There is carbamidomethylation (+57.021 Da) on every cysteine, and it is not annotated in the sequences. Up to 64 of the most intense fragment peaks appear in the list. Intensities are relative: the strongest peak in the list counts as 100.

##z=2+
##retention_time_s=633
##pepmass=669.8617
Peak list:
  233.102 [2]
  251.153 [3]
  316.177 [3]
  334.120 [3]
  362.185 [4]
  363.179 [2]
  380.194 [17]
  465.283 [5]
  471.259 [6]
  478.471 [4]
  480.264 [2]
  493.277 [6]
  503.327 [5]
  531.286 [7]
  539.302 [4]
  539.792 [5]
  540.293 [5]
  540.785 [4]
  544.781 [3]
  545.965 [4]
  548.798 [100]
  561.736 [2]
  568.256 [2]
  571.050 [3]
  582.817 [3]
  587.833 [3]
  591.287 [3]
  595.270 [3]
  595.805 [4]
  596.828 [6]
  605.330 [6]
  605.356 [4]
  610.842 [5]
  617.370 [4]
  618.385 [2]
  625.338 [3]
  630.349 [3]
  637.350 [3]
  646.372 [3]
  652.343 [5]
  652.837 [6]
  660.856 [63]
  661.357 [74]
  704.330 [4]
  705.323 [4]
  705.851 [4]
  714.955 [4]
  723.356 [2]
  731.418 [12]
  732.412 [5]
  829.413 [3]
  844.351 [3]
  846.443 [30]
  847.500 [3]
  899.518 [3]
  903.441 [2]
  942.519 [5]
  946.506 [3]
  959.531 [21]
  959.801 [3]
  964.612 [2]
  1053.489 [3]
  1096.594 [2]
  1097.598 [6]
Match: ELHLDNNKLSR 99%
Elemental formula: C56H95N19O19 | Monoisotopic mass: 1337.7052 Da | Precursor mass error: +2.8 ppm | Intensity explained: 74% | Bonds covered: 7 of 10 | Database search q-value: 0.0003 | Stretches of unproven order: K8-R11
Ion assignments: int(LH) = 251.153, b3-H2O = 362.185, b3 = 380.194, a4 = 465.283, y8-H2O 2+ = 471.259, y8 2+ = 480.264, b4 = 493.277, y4 = 503.327, y9-H2O 2+ = 539.792, y9-NH3 2+ = 540.293, y9 2+ = 548.798, y10-NH3 2+ = 596.828, y10 2+ = 605.330, y5 = 617.370, parent-H2O 2+ = 660.856, parent-NH3 2+ = 661.357, b6-H2O = 704.330, b6-NH3 = 705.323, y6 = 731.418, y7-NH3 = 829.413, y7 = 846.443, y8-NH3 = 942.519, y8 = 959.531, y9 = 1096.594

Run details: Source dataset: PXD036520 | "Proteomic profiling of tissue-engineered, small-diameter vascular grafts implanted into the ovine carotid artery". Species sampled: Ovis aries. Proteolytic enzyme: trypsin. These spectra were measured on timsTOF Pro.